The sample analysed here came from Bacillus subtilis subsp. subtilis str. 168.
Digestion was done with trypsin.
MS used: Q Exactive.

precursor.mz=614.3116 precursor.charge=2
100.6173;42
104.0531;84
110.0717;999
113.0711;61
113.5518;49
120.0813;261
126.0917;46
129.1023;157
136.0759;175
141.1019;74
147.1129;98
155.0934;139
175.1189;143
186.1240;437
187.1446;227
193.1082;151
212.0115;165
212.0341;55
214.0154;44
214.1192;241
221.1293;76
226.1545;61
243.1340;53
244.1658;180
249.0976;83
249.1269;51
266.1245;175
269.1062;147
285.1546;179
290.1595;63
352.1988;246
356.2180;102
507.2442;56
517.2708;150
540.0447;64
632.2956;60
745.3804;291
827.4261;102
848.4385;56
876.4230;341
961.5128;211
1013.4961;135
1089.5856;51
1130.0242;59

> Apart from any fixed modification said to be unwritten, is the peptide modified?
None to report.

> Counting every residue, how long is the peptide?
Peptide length = 10 residues.

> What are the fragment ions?
104.0531 = imm(M), 110.0717 = imm(H), 175.1189 = y1, 186.1240 = internal VN-CO, 187.1446 = a2, 214.1192 = internal VN, 269.1062 = internal HM, 352.1988 = b3, 507.2442 = y8^2, 517.2708 = y4, 632.2956 = y5, 745.3804 = y6, 876.4230 = y7, 1013.4961 = y8

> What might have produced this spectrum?
TIHMIDVNER (99%)

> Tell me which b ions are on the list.
b3.

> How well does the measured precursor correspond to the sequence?
Theory gives m/z 614.3112; the error is then +0.7 ppm.

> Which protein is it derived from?
Uncharacterized protein YbxB (ybxB, P37872), residues 84 to 93.